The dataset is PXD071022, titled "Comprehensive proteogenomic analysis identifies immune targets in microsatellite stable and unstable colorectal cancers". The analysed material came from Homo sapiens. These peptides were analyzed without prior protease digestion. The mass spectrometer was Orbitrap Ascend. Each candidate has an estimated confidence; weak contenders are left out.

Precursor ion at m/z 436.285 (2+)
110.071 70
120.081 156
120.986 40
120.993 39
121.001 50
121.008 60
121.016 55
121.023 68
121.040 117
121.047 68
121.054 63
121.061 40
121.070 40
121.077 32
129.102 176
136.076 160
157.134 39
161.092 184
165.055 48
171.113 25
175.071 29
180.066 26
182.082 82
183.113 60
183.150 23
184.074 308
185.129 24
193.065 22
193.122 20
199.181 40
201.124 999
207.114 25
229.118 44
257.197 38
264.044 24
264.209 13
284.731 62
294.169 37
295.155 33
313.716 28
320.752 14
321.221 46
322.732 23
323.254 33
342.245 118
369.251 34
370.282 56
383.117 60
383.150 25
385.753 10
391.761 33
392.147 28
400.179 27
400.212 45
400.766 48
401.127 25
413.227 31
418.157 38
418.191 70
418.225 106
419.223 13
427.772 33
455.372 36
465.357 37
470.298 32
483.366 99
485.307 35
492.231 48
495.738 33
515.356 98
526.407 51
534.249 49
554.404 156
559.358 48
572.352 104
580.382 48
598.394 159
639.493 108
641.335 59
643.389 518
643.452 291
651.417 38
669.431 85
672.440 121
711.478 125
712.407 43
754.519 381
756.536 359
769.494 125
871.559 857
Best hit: DLKKLIAA (0.98)
Modifications: none | Theoretical neutral mass: 870.5539 Da | Matched intensity: 41% | Backbone bonds with an ion: 7 of 7 | Taxon: Homo sapiens | Stretches of unproven order: none
Assignments:
161.092: y2
201.124: a2
229.118: b2
313.716: y6-17^2
369.251: y4-18
370.282: int(LKK)
391.761: b7^2
427.772: precursor-17^2
483.366: int(LKKL)
485.307: b4
515.356: y5
580.382: b5-18
598.394: b5
643.452: y6
711.478: b6
756.536: y7
871.559: precursor